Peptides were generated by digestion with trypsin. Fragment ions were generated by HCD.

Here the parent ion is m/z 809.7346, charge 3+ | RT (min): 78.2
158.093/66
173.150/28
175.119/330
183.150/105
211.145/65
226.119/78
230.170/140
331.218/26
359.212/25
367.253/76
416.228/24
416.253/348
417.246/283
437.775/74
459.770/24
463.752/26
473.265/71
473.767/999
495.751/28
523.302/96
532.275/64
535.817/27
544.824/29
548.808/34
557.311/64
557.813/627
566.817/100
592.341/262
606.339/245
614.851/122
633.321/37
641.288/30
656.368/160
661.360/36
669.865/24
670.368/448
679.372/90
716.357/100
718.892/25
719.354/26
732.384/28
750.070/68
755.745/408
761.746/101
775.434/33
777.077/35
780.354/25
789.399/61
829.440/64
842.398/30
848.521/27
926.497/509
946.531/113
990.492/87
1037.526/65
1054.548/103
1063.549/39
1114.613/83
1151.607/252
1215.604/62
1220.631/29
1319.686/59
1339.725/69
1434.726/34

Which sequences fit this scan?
{"[+229.1629]-EK[+229.1629]DDVS[+79.9663]PQPLM[+15.9949]TDLER": "99%"}

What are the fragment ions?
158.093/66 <y1-NH3+>
173.150/28 <?>
175.119/330 <y1+>
183.150/105 <int. PL-CO>
211.145/65 <int. PL>
226.119/78 <int. PQ>
230.170/140 <intact tag>
331.218/26 <a1+>
359.212/25 <b1+>
367.253/76 <?>
416.228/24 <?>
416.253/348 <b3++>
417.246/283 <y3+>
437.775/74 <?>
459.770/24 <?>
463.752/26 <y8-CH4SO++>
473.265/71 <?>
473.767/999 <b4++>
495.751/28 <y8++>
523.302/96 <b5++>
532.275/64 <y4+>
535.817/27 <?>
544.824/29 <?>
548.808/34 <?>
557.311/64 <?>
557.813/627 <b6-H3PO4++>
566.817/100 <?>
592.341/262 <?>
606.339/245 <b7-H3PO4++>
614.851/122 <?>
633.321/37 <y5+>
641.288/30 <?>
656.368/160 <?>
661.360/36 <?>
669.865/24 <?>
670.368/448 <b8-H3PO4++>
679.372/90 <?>
716.357/100 <y6-CH4SO+>
718.892/25 <b9-H3PO4++>
719.354/26 <b8++>
732.384/28 <?>
750.070/68 <?>
755.745/408 <?>
761.746/101 <?>
775.434/33 <b10-H3PO4++>
777.077/35 <parent-H3PO4+++>
780.354/25 <y6+>
789.399/61 <?>
829.440/64 <y7-CH4SO+>
842.398/30 <?>
848.521/27 <?>
926.497/509 <y8-CH4SO+>
946.531/113 <b4+>
990.492/87 <y8+>
1037.526/65 <?>
1054.548/103 <y9-CH4SO+>
1063.549/39 <?>
1114.613/83 <b6-H3PO4+>
1151.607/252 <y10-CH4SO+>
1215.604/62 <y10+>
1220.631/29 <?>
1319.686/59 <?>
1339.725/69 <b8-H3PO4+>
1434.726/34 <?>

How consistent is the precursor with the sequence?
Against the calculated m/z of 809.7341, the error is +0.6 ppm.

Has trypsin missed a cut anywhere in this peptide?
1; cleavage was missed after K2.

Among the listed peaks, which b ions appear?
b1, b3, b4, b5 and b8.

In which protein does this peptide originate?
Vacuolar protein sorting 13D (Vps13d, B1ART2), residues 1134 to 1149.